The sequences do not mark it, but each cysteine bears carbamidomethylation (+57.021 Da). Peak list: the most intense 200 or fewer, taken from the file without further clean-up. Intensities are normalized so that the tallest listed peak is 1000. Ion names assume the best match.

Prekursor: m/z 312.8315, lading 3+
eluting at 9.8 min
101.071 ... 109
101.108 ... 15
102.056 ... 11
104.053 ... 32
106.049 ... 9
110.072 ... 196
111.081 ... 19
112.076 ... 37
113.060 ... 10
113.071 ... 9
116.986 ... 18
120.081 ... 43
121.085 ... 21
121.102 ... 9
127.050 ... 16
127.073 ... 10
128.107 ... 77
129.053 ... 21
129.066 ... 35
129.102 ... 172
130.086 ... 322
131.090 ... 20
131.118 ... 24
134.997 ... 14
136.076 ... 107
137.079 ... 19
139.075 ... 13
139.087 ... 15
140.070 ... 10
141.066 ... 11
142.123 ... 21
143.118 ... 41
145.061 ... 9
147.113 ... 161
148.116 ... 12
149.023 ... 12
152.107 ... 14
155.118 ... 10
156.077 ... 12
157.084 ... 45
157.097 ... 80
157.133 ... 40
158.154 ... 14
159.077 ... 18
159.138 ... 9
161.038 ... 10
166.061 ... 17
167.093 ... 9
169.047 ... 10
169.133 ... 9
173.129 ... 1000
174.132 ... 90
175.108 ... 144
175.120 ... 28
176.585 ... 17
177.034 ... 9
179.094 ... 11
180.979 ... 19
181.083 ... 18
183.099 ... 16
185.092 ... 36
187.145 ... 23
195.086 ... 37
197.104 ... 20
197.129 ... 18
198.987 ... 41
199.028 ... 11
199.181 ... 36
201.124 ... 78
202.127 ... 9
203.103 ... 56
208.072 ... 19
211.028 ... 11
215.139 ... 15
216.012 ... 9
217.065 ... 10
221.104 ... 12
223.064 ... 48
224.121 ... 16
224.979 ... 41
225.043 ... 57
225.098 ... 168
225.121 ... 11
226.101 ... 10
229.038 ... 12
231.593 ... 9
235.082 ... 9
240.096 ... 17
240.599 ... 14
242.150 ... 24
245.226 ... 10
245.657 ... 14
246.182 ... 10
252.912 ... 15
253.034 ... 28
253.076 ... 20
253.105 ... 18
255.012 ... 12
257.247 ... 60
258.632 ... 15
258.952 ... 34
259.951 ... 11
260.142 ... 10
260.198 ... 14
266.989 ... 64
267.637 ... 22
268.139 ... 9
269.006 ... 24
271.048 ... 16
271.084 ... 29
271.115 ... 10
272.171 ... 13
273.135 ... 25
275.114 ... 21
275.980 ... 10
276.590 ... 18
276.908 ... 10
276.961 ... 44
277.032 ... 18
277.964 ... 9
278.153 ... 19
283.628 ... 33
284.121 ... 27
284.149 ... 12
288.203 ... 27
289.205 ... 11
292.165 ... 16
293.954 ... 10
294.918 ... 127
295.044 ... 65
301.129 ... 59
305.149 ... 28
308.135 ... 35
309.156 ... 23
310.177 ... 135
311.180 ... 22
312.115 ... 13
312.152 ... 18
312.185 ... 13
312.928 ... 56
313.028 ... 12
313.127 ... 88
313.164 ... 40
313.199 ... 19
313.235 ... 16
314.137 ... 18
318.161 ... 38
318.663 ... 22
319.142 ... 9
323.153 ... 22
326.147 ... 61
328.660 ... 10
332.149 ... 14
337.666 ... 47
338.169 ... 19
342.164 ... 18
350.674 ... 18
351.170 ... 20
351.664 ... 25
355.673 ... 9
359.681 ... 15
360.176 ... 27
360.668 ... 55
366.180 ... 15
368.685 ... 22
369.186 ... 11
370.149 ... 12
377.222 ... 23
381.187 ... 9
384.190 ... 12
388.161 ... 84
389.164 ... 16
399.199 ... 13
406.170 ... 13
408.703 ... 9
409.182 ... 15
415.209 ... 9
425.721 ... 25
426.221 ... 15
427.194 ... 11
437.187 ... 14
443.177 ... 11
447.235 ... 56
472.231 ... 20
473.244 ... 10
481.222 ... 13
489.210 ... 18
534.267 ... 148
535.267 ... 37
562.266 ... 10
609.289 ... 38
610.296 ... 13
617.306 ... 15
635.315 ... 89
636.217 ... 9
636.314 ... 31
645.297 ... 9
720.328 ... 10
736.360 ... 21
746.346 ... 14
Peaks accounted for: imm K (101.11), imm H (110.07), y1-H2O (129.10), y1-NH3 (130.09), y1-NH3 isotope (131.09), imm Y (136.08), imm Y isotope (137.08), y1 (147.11), y1 isotope (148.12), a2 (173.13), a2 isotope (174.13), TT-CO internal (175.11), TT-H2O internal (185.09), LT-CO internal (187.15), SH-CO internal (197.10), LT-H2O internal (197.13), b2 (201.12), b2 isotope (202.13), TT internal (203.10), LT internal (215.14), y3++ (224.12), SH internal (225.10), SH internal isotope (226.10), y4-H2O++ (258.63), y4++ (267.64), y4++ isotope (268.14), HY-CO internal (273.14), y2-H2O (292.17), HY internal (301.13), b6-H2O++ (305.15), TSH-H2O internal (308.14), y5-H2O++ (309.16), y2 (310.18), y2 isotope (311.18), y5++ (318.16), y5++ isotope (318.66), TSH internal (326.15), y6-H2O++ (359.68), y6-NH3++ (360.18), y6++ (368.69), y6++ isotope (369.19), SHY-H2O internal (370.15), SHY internal (388.16), SHY internal isotope (389.16), TTSH internal (427.19), y3 (447.24), TSHY internal (489.21), y4 (534.27), y4 isotope (535.27), y5-H2O (617.31), y5 (635.32), y5 isotope (636.31), y6 (736.36)
First choice: SLTTSHYK
Confidence in the match: 99%
Competing matches: none close
Mods: none | Chemical formula: C41H65N11O14 | Calculated mass: 935.4712 Da | Explained intensity: 54% | Backbone bonds with an ion: 6 of 7 | Cleavage: one end was not made by the enzyme

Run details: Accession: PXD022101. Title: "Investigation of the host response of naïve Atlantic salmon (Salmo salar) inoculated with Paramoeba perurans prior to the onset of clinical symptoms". The sample originates from Salmo salar. Sample details: material: blood serum. The digestion used trypsin. Fragmentation was carried out by HCD, with Q Exactive as the instrument.